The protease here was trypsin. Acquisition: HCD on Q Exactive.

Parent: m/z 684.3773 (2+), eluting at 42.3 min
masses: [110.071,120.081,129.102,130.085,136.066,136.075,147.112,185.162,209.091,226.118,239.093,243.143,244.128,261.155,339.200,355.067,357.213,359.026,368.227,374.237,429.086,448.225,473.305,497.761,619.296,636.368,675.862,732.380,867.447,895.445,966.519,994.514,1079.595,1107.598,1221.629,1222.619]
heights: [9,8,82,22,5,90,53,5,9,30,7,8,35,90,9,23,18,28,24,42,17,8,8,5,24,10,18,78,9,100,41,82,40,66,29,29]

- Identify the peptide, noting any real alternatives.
  RYMPAIYVLNK
Estimated confidence: 0.99

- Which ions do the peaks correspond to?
  895.445 b7, 261.155 y2, 136.075 Y immonium, 129.102 y1-18, 994.514 b8, 732.380 b6, 1107.598 b9, 147.112 y1, 374.237 y3, 966.519 a8, 1079.595 a9, 244.128 y2-17, 1221.629 b10, 619.296 b5, 130.085 y1-17, 675.862 parent-17^2+, 357.213 y3-17, 636.368 y5, 867.447 a7, 473.305 y4, 243.143 y2-18, 448.225 b7^2+, 497.761 b8^2+

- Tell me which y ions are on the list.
  y1, y2, y3, y4 and y5.

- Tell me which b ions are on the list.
  b5, b6, b7, b8, b9 and b10.

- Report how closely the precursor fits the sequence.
  The m/z should be 684.3788 in theory, so the error is -2.3 ppm.